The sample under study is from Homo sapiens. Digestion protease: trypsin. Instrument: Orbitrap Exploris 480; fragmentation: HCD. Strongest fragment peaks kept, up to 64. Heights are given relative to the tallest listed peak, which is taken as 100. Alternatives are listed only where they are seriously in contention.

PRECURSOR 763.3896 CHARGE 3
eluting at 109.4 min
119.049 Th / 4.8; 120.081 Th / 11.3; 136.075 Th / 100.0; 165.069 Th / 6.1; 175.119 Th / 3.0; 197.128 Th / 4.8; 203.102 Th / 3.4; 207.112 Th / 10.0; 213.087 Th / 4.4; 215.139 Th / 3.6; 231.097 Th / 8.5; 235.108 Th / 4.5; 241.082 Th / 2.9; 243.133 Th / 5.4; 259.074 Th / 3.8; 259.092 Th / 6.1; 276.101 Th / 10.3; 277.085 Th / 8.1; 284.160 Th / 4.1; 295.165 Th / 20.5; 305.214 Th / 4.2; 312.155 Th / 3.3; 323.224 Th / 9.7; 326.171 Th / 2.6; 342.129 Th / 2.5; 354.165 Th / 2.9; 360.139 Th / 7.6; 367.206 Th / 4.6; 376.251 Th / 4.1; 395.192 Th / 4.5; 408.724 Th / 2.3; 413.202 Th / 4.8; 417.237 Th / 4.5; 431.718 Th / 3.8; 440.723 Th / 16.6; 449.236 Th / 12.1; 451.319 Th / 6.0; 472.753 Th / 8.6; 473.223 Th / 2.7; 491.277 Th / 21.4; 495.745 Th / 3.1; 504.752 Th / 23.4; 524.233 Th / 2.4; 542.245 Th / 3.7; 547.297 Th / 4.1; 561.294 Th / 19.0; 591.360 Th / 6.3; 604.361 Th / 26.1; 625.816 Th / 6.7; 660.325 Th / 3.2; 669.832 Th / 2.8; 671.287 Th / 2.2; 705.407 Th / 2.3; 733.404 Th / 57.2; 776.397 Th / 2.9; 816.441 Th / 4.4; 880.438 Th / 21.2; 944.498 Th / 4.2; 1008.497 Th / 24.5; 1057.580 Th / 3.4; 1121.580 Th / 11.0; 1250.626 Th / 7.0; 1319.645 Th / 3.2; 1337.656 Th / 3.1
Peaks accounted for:
| m/z | ion |
|---|---|
| 295.165 | y2 +YL |
| 376.251 | b1 +[+304.2071]-A |
| 491.277 | b2 +D |
| 604.361 | b3 +L |
| 733.404 | b4 +E |
| 880.438 | b5 +M[+15.9949] |
| 1008.497 | b6 +Q |
| 1121.580 | b7 +I |
| 1250.626 | b8 +E |
| 1337.656 | b9 +S |
| 816.441 | b5-CH4SO |
| 944.498 | b6-CH4SO |
| 1057.580 | b7-CH4SO |
| 1319.645 | b9-H2O |
| 705.407 | a4 |
| 197.128 | int(LT-H2O) |
| 203.102 | int(TE-CO) |
| 207.112 | int(AY-CO) |
| 213.087 | int(TE-H2O) |
| 215.139 | int(LT) |
| 231.097 | int(TE) |
| 235.108 | int(AY) |
| 241.082 | int(EE-H2O) |
| 243.133 | int(LE) |
| 259.074 | int(EM[+15.9949]-H2O) |
| 259.092 | int(EE) |
| 276.101 | int(M[+15.9949]Q) |
| 277.085 | int(EM[+15.9949]) |
| 342.129 | int(TEE-H2O) |
| 360.139 | int(TEE) |
| 473.223 | int(LTEE) |
| 136.075 | Imm-Y |
| 305.214 | intact tag |
ID: [+304.2071]-ADLEM[+15.9949]QIESLTEELAYL (high, 99%)
Elemental formula: C94[13C]7H163N19[15N]2O36S
Calculated mass: 2287.1466 Da
Matched intensity: 68%
Protein: Keratin, type I cytoskeletal 10 (KRT10, P13645)
Location: 267-283
Observed mass: 2287.147 Da
Specificity: one end was not made by the enzyme